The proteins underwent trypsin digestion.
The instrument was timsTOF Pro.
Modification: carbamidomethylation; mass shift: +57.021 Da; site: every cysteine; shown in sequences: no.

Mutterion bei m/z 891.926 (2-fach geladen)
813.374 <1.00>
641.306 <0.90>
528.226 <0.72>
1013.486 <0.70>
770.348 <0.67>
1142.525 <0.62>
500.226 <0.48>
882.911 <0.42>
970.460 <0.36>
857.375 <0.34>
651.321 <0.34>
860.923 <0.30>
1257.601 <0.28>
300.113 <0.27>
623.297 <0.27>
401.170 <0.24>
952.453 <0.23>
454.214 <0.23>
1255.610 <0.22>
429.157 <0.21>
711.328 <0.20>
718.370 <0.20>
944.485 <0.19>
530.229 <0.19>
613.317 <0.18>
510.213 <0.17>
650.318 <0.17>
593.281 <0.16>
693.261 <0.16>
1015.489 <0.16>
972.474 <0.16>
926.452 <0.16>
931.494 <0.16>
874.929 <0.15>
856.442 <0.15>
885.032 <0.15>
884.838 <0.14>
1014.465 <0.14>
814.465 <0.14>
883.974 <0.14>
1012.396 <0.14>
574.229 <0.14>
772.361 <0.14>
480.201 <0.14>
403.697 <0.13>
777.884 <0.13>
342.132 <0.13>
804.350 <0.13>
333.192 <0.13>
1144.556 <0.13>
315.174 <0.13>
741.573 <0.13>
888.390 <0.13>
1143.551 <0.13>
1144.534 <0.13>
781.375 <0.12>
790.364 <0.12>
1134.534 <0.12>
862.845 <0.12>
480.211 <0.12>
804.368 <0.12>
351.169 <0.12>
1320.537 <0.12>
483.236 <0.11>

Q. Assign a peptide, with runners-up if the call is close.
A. SPDEVLESIYGLM[+15.9949]EGK
How sure: probable, 90%

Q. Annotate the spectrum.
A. 480.211 [y4], 650.318 [y6], 813.374 [y7], 926.452 [y8], 1013.486 [y9], 1142.525 [y10], 1255.610 [y11], 300.113 [b3], 429.157 [b4], 528.226 [b5], 641.306 [b6], 770.348 [b7], 857.375 [b8], 970.460 [b9], 510.213 [b5-H2O], 623.297 [b6-H2O], 952.453 [b9-H2O], 500.226 [a5], 882.911 [prec-H2O 2+]

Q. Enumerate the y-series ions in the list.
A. y4, y6, y7, y8, y9, y10 and y11.

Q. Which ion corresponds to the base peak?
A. m/z 813.374 is due to y7, that is, the last 7 residues (YGLMEGK), charge 1+.

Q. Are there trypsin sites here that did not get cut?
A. No missed cleavages.

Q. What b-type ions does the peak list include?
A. b3, b4, b5, b6, b7, b8 and b9.